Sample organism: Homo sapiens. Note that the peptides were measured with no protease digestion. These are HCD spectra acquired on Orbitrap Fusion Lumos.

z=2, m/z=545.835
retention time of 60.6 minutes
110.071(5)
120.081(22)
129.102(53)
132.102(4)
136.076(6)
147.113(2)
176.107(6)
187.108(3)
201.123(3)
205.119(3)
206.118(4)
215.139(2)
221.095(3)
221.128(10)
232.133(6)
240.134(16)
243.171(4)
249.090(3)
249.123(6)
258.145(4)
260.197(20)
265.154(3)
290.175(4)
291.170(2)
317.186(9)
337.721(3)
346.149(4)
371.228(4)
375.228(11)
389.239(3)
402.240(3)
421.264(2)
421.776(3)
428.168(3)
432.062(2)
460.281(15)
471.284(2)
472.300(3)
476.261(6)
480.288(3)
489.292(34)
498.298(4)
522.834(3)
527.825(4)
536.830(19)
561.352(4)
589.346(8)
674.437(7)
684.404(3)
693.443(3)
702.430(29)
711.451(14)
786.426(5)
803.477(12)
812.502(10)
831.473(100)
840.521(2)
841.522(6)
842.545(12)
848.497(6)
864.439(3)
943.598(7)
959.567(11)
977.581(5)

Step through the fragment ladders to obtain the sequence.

From precursor m/z 545.835 and charge 2+, the neutral mass comes to 1089.655 Da.

Here is the y series, read from the C-terminus and starting from water plus a proton (19.018):
y1 132.102: +113.084 = L/I
y2 260.197: +128.095 = K
y3 389.239: +129.042 = E
y? 842.545: +453.306 = an open gap
y? 943.598: +101.053 = T
Step from the final y ion to the whole peptide (MH+): 147.06 = F

b ladder, starting at 1.007 for a proton, read from the N-terminus:
b2 249.123: +248.116 = possibly F + T (order not shown)
b4 476.261: +227.138 = possibly A + R, or L/I + N, or Q + V (order not shown)
b5 589.346: +113.085 = L/I
b6 702.430: +113.084 = L/I
b7 831.473: +129.043 = E
b8 959.567: +128.094 = K
Subtract the last b ion from the whole peptide (MH+, less water): 113.09 = L/I

Reading, N- to C-terminus: FT[227.138 Da]LLEKL (unresolved stretches are given as masses). I and L are not distinguished.

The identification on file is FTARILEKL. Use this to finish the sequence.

Gap 227.138 -> AR (227.138)
Its calculated mass is 1089.655 Da, and the precursor gives 1089.655.

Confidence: high
Fragment ions: 132.102 -> y(1), 260.197 -> y(2), 389.239 -> y(3), 842.545 -> y(7), 421.776 -> y(7)++, 943.598 -> y(8), 472.300 -> y(8)++, 249.123 -> b(2), 476.261 -> b(4), 589.346 -> b(5), 702.430 -> b(6), 831.473 -> b(7), 959.567 -> b(8), 480.288 -> b(8)++, 243.171 -> y(2)-NH3, 371.228 -> y(3)-H2O, 471.284 -> b(8)-H2O++, 221.128 -> a(2), 561.352 -> a(5), 674.437 -> a(6), 803.477 -> a(7), 536.830 -> precursor-H2O++, 240.134 -> internal-EK-H2O, 258.145 -> internal-EK, 120.081 -> imm. F